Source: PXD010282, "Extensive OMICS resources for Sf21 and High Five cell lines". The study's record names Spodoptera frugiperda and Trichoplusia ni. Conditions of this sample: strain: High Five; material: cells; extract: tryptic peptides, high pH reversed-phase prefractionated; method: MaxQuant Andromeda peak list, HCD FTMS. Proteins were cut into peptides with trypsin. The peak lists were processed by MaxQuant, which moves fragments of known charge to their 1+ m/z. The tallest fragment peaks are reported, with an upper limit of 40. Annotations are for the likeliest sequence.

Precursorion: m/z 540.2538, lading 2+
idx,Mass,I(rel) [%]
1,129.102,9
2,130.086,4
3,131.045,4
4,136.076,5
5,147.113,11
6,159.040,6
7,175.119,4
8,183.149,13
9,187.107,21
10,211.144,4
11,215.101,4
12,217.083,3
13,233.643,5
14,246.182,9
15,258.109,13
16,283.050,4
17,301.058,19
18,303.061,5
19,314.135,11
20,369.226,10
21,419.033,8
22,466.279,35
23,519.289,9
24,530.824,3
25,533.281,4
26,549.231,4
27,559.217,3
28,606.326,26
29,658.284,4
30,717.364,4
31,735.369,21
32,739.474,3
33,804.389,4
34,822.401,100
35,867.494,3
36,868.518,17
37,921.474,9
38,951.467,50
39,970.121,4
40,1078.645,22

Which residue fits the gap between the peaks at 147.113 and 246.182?
A difference of 99.069 is observed; it matches valine (V), residue mass 99.068.

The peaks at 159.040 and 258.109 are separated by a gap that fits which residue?
The gap comes to 99.069. The residue that fits is valine (V), residue mass 99.068.

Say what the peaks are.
[(147.113, "y1"), (246.182, "y2"), (519.289, "y4"), (606.326, "y5"), (735.369, "y6"), (822.401, "y7"), (921.474, "y8"), (159.040, "b1"), (258.109, "b2"), (129.102, "y1-H2O"), (130.086, "y1-NH3"), (717.364, "y6-H2O"), (804.389, "y7-H2O"), (131.045, "a1"), (187.107, "internal VS"), (217.083, "internal SE")]

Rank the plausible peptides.
  (carb)-DVSESSWVK, probability 0.85

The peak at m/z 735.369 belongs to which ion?
That peak, m/z 735.369, is y6: the last 6 residues (ESSWVK), charge 1+.

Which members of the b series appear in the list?
b1 and b2.

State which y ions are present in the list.
y1, y2, y4, y5, y6, y7 and y8.

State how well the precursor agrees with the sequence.
Using the theoretical m/z of 540.2538, one obtains an error of -0.1 ppm.